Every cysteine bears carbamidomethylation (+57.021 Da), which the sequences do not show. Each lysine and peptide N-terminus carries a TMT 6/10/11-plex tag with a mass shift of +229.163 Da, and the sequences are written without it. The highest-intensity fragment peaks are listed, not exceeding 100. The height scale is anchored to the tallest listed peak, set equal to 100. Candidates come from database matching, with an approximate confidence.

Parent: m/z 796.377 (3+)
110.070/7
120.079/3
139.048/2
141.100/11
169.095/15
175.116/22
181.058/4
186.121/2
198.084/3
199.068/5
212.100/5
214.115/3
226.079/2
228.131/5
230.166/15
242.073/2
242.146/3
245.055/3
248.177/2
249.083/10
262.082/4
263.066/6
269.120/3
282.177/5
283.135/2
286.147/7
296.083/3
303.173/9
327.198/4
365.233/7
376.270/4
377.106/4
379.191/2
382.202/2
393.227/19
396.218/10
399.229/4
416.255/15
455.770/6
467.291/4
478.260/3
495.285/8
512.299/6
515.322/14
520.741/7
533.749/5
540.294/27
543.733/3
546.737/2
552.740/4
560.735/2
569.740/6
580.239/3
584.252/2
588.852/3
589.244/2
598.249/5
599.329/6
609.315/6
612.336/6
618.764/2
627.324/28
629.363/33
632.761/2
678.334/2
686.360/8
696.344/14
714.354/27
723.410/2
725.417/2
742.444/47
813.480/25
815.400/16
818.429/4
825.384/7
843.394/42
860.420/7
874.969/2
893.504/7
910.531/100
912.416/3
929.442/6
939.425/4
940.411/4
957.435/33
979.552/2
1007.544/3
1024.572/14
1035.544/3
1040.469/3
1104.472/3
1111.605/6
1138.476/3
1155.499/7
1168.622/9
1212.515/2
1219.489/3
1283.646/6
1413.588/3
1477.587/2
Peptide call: YFSSENM[Oxidation]DGSNPALNVLQR, 0.99
Calculated mass: 2386.1426 Da; Intensity explained: 84%; Bonds covered: 18 of 18; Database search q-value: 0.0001; Source protein: E3 ubiquitin-protein ligase TRIP12 (Trip12, G5E870); Observed mass: 2386.109 Da; Residues whose order the peaks leave open: none
Matched peaks: 910.53 [y8] | 742.44 [y6] | 843.39 [b5] | 629.36 [y5] | 957.44 [b6] | 627.32 [b3] | 540.29 [b2] | 714.35 [b4] | 813.48 [y7] | 175.12 [y1] | 393.23 [b1] | 815.40 [a5] | 416.26 [y3] | 169.10 [int. PA] | 230.17 [cleaved tag] | 696.34 [b4-H2O] | 1024.57 [y9] | 515.32 [y4] | 141.10 [int. PA-CO] | 396.22 [int. NPAL] | 303.17 [y2] | 1168.62 [y11] | 495.29 [int. PALNV] | 686.36 [a4] | 1155.50 [b8-CH4SO] | 286.15 [y2-NH3] | 825.38 [b5-H2O] | 893.50 [y8-NH3] | 365.23 [a1] | 512.30 [a2] | 609.32 [b3-H2O] | 929.44 [a6] | 1111.61 [y10] | 612.34 [y5-NH3] | 263.07 [int. M[Oxidation]D] | 1283.65 [y12] | 599.33 [a3] | 455.77 [y8²⁺] | 282.18 [int. PAL] | 228.13 [int. LN] | 212.10 [int. NP] | 327.20 [int. LNV] | 377.11 [int. NM[Oxidation]D] | 262.08 [int. NM[Oxidation]] | 939.43 [b6-H2O] | 399.23 [y3-NH3] | 940.41 [b6-NH3] | 214.12 [int. NV] | 120.08 [imm F] | 1219.49 [b8] | 1007.54 [y9-NH3] | 1040.47 [b7-CH4SO] | 1413.59 [b11-CH4SO] | 242.15 [int. LQ] | 1104.47 [b7] | 1477.59 [b11] | 725.42 [y6-NH3] | 186.12 [int. NV-CO] | 1212.52 [b9-CH4SO] | 283.14 [int. NPA]

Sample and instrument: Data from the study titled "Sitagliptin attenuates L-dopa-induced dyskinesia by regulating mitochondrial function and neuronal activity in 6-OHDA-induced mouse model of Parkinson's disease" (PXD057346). Organism: Mus musculus. Sample details: run type: fraction series; material: striatum; mixed conditions: vehicle + L-dopa and sitagliptin + L-dopa; fraction: fraction 01. The digesting enzyme was trypsin. Which instrument and fragmentation? Orbitrap Exploris 240 and HCD.